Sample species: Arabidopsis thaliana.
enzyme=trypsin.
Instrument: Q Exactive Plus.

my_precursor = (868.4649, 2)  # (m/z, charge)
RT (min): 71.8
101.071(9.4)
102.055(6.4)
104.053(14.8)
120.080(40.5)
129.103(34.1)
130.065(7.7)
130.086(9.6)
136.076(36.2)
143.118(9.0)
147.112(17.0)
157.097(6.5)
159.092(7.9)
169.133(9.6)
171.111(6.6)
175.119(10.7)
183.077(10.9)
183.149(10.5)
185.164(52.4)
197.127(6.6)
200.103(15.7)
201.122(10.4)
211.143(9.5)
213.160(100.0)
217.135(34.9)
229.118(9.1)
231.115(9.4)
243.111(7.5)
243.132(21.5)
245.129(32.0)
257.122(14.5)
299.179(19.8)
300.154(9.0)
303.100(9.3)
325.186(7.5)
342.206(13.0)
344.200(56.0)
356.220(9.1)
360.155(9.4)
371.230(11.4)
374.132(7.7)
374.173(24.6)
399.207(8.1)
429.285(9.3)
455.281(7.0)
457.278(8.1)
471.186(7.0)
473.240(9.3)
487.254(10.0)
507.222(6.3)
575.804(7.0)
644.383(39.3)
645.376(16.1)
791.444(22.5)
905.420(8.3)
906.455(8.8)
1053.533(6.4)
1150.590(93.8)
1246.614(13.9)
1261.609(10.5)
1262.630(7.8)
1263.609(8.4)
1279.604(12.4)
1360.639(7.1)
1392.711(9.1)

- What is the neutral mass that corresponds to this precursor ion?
  Neutral mass = 2 × (m/z − 1.00728) = 1734.915 Da.

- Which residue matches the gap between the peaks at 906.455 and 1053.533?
  Taking the difference yields 147.078, in agreement with phenylalanine (F), residue mass 147.068.

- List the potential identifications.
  {"LVMLEPFDFPGMIVK": "99%"}

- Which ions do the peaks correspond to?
  102.06 imm. E; 104.05 imm. M; 120.08 imm. F; 129.10 y(1)-18; 130.09 y(1)-17; 147.11 y(1); 185.16 a(2); 213.16 b(2); 217.14 internal ML-28; 231.12 internal VM; 243.13 internal LE; 245.13 internal ML; 344.20 b(3); 360.16 internal PFD; 374.17 internal MLE; 429.29 a(4); 457.28 b(4); 473.24 internal VMLE; 487.25 internal LEPF; 507.22 internal PFDF; 575.80 y(10)^2; 644.38 y(6); 791.44 y(7); 906.46 y(8); 1053.53 y(9); 1150.59 y(10); 1246.61 b(11); 1261.61 y(11)-18; 1262.63 y(11)-17; 1392.71 y(12)

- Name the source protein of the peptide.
  Proline-tRNA ligase (DUF1680) (At5g12960, Q84W43), residues 729 to 743; the same sequence is also encoded elsewhere (other genes: 8).